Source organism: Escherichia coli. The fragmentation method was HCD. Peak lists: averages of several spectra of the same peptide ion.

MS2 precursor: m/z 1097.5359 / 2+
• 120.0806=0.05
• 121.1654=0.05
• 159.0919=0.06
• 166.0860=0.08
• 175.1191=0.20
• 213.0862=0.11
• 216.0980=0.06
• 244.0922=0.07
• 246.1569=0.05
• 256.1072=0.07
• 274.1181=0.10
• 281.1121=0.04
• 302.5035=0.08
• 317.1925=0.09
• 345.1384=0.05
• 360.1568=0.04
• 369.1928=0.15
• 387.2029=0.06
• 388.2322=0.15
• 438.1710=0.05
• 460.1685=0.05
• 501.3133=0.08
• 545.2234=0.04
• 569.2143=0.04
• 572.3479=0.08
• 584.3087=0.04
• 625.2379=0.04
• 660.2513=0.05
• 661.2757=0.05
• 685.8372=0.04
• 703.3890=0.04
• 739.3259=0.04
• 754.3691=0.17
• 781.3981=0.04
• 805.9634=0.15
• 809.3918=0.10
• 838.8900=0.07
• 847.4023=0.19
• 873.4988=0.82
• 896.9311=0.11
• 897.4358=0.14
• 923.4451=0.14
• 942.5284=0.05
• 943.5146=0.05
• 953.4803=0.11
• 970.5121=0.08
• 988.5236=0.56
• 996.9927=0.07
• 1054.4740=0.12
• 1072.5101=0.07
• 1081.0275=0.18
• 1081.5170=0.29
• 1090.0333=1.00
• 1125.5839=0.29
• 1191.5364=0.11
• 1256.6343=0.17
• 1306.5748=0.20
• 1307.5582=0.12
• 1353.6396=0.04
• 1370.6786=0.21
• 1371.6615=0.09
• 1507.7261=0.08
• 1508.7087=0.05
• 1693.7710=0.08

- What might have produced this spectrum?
  WSLVGEHNM[+15.9949]HNGLMAIAAAR
Probability: 0.90
Other contenders: WSLVGEHNMH[+15.9949]NGLMAIAAAR (confidence 0.10)
The peaks do not settle the modification site.

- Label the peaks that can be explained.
  159.09	imm(W)
175.12	y1
246.16	y2
256.11	b2-H2O
274.12	b2
317.19	y3
369.19	b3-H2O
387.20	b3
388.23	y4
438.17	internal GEHN
501.31	y5
572.35	y6
703.39	y7
781.40	a7
809.39	b7
873.50	y9
923.45	b8
970.51	y10-NH3
1693.77	b15

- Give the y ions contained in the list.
  y1, y2, y3, y4, y5, y6, y7 and y9.

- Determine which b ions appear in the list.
  b2, b3, b7, b8 and b15.

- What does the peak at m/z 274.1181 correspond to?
  The signal at m/z 274.1181 corresponds to b2, namely the first 2 residues (WS), charge 1+.

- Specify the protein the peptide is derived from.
  UDP-N-acetylmuramate--L-alanyl-gamma-D-glutamyl-meso-2,6-diaminoheptandioate ligase (mpl, P37773), residues 273 to 292.